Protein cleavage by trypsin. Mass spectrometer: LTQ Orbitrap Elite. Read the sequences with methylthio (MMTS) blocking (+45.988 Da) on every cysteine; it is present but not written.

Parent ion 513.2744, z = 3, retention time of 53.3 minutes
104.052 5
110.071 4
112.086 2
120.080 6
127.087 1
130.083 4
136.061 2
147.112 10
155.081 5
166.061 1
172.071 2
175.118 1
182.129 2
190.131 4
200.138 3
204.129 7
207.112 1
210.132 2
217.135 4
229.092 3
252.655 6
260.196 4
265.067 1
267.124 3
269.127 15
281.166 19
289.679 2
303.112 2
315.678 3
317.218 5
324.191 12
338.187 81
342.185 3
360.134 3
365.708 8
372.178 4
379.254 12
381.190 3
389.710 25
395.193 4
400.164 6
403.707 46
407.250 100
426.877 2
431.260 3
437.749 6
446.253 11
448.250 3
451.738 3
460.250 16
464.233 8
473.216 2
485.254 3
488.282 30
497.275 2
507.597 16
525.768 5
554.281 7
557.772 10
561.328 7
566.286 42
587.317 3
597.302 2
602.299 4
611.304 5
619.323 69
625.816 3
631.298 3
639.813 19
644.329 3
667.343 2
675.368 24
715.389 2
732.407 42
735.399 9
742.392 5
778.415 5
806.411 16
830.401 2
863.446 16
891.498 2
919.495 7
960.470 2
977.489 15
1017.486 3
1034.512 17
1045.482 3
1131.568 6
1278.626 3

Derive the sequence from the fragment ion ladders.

Precursor neutral mass is 1536.801 Da (m/z 513.2744, charge state 3+).

y series, read from the C-terminus, beginning at water plus a proton (19.018):
y1 147.112: +128.094 = K
y2 260.196: +113.084 = L/I
y3 317.218: +57.022 = G
y4 431.260: +114.042 = N
y5 488.282: +57.022 = G
y6 619.323: +131.041 = M
y7 732.407: +113.084 = L/I
y8 863.446: +131.039 = M
y9 977.489: +114.043 = N
y10 1034.512: +57.023 = G
y11 1131.568: +97.056 = P
From the last y ion to the intact peptide (MH+): 406.24 = residues not identified by this step

The b series goes from the N-terminus, and its starting value is a proton (1.007):
b(n) 407.250: +406.243 = residues not identified by this step
b(n) 561.328: +154.078 = perhaps G + P (order unknown)
b(n) 675.368: +114.040 = N
b(n) 806.411: +131.043 = M
b(n) 919.495: +113.084 = L/I
b(n) 1278.626: +359.131 = residues not identified by this step
End of the b ladder to MH+ - H2O: 241.17 = perhaps K + L/I (order unknown)

That gives <gap 406.243>PGNMLMGNGLK; these steps do not settle the rest. L stands for leucine or isoleucine, which have the same mass.

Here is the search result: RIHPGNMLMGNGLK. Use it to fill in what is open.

RIH accounts for the 406.243 gap (calc. 406.244).
Its calculated mass is 1536.802 Da, and the precursor gives 1536.801.

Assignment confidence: 99%
Fragment annotation:
147.112,y1
260.196,y2
317.218,y3
431.260,y4
488.282,y5
619.323,y6
732.407,y7
863.446,y8
977.489,y9
1034.512,y10
1131.568,y11
566.286,y11++
407.250,b3
204.129,b3++
252.655,b4++
561.328,b5
281.166,b5++
675.368,b6
338.187,b6++
806.411,b7
403.707,b7++
919.495,b8
460.250,b8++
525.768,b9++
554.281,b10++
611.304,b11++
1278.626,b12
639.813,b12++
602.299,y6-NH3
960.470,y9-NH3
1017.486,y10-NH3
557.772,y11-NH3++
127.087,b2-NH3++
395.193,b7-NH3++
451.738,b8-NH3++
631.298,b12-NH3++
379.254,a3
778.415,a7
891.498,a8
507.597,prec-NH3+++
155.081,internal PG
172.071,internal GN
229.092,internal GNG
303.112,internal GNM
360.134,internal MGNG
400.164,internal PGNM
104.052,immonium M
110.071,immonium H
112.086,immonium R-NH3